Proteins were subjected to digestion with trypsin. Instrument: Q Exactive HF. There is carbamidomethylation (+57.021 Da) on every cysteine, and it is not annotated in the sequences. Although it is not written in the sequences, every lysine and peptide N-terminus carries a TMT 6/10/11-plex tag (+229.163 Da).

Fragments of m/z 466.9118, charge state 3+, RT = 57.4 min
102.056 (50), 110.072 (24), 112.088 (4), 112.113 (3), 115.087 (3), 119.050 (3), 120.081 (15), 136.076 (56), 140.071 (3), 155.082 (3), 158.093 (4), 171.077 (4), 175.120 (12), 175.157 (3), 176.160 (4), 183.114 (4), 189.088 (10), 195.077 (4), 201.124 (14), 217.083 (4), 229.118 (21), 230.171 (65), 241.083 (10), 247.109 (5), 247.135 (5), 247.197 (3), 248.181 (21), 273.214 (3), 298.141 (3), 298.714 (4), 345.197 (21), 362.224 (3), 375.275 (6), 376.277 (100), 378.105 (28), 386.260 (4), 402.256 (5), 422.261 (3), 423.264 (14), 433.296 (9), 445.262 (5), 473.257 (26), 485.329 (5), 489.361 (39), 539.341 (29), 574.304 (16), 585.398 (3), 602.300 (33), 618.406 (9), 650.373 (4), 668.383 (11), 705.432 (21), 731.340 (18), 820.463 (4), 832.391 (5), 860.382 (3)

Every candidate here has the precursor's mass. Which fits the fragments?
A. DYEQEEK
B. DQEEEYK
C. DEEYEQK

B fits best. The matched b and y ions number 2 for A, 8 for B and 2 for C.

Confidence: 99%
Assignments: 102.06: immonium E | 136.08: immonium Y | 230.17: cleaved tag | 345.20: b1 | 376.28: y1 | 445.26: a2 | 473.26: b2 | 539.34: y2 | 574.30: a3 | 602.30: b3 | 650.37: y3-H2O | 668.38: y3 | 731.34: b4 | 832.39: a5 | 860.38: b5